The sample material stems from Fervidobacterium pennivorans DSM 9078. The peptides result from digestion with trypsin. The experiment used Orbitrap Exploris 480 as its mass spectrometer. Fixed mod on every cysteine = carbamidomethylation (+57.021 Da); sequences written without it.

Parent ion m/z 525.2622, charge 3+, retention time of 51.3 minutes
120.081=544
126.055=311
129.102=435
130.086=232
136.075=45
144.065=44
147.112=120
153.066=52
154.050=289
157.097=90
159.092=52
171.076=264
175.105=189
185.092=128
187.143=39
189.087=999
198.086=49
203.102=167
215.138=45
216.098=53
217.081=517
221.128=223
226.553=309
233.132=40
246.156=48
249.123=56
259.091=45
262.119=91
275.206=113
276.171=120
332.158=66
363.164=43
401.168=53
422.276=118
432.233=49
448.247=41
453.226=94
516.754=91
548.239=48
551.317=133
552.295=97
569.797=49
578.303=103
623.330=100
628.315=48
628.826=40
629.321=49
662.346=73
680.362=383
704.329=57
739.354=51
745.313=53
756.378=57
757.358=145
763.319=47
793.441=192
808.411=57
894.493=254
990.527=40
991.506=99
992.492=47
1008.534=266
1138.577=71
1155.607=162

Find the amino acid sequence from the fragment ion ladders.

The uncharged mass of the precursor at m/z 525.2622 (3+) is 1572.765 Da.

y ions in order from the C-terminus, measured from water plus a proton (19.018):
y1 147.112: +128.094 = K
y2 275.206: +128.094 = K
y3 422.276: +147.070 = F
y4 551.317: +129.041 = E
y5 680.362: +129.045 = E
y6 793.441: +113.079 = L/I
y7 894.493: +101.052 = T
y8 1008.534: +114.041 = N
y9 1155.607: +147.073 = F
Difference between MH+ and the last y ion: 418.17 = an unresolved gap

Combined: [418.17]FNTLEEFKK. These steps give only the mass of each gap. I and L are not distinguished.

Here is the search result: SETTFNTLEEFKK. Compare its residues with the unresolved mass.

SETT weighs 418.170, for the gap of 418.17.
The peptide's calculated mass is 1572.767 Da.

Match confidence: 99%
Identified fragments: 120.081 -> F immonium; 129.102 -> y1-H2O+; 130.086 -> y1-NH3+; 147.112 -> y1+; 175.105 -> int(TT-CO); 185.092 -> int(TT-H2O); 187.143 -> int(TL-CO); 189.087 -> a2+; 198.086 -> int(NT-H2O); 203.102 -> int(TT); 215.138 -> int(TL); 216.098 -> int(NT); 217.081 -> b2+; 221.128 -> int(TF-CO); 249.123 -> int(TF); 259.091 -> int(EE); 262.119 -> int(FN); 275.206 -> y2+; 276.171 -> int(FK); 363.164 -> int(TFN); 401.168 -> b4-H2O+; 422.276 -> y3+; 548.239 -> b5-H2O+; 551.317 -> y4+; 569.797 -> y9-NH3++; 578.303 -> y9++; 628.826 -> y10++; 662.346 -> y5-H2O+; 680.362 -> y5+; 763.319 -> b7-H2O+; 793.441 -> y6+; 894.493 -> y7+; 990.527 -> y8-H2O+; 991.506 -> y8-NH3+; 1008.534 -> y8+; 1138.577 -> y9-NH3+; 1155.607 -> y9+